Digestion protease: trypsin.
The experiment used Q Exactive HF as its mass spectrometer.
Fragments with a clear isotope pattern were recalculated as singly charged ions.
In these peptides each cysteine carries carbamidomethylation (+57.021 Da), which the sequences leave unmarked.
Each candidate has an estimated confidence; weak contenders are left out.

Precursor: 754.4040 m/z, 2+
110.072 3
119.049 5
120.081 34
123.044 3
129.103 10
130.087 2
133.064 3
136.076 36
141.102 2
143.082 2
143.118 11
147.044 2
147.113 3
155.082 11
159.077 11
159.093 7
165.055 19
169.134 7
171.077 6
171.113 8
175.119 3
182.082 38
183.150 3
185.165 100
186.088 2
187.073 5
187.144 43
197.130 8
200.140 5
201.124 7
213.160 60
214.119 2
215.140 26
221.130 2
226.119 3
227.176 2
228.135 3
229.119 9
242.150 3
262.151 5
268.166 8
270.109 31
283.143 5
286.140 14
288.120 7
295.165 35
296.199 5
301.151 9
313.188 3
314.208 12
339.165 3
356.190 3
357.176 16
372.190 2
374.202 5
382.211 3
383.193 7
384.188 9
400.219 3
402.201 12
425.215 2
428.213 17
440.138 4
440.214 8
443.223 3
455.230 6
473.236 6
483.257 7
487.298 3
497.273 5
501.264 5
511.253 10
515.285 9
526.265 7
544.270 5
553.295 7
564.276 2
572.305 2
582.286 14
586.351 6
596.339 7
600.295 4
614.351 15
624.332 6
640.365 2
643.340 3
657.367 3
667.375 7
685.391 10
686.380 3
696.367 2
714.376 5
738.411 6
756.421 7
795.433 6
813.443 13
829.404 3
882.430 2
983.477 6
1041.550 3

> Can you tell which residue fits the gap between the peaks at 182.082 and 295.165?
The two peaks differ by 113.083; this matches leucine or isoleucine (L/I), residue mass 113.084.

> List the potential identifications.
  VITSGGVAAGLDATLY, 0.99

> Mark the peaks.
185.165 (a2); 213.160 (b2); 187.144 (internal IT-CO); 182.082 (y1); 136.076 (immonium Y); 295.165 (y2); 270.109 (internal DAT-H2O); 215.140 (internal IT); 357.176 (internal AGLD); 614.351 (b7); 286.140 (internal GLD); 582.286 (y5); 813.443 (b10); 314.208 (b3); 159.077 (internal DA-CO); 143.118 (internal VA-CO); 685.391 (b8); 515.285 (b6); 301.151 (internal SGGV); 229.119 (internal LD); 171.113 (internal VA); 197.130 (internal IT-H2O); 288.120 (internal DAT); 667.375 (b8-H2O); 201.124 (internal LD-CO); 756.421 (b9); 596.339 (b7-H2O); 795.433 (b10-H2O); 738.411 (b9-H2O); 187.073 (internal DA); 296.199 (b3-H2O); 497.273 (b6-H2O); 313.188 (internal AAGL); 242.150 (internal VAA); 228.135 (internal GVA); 1041.550 (b12); 143.082 (internal AA); 214.119 (internal GGV); 564.276 (y5-H2O)

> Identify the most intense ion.
It is a2 at m/z 185.165: the first 2 residues (VI), charge 1+, minus CO.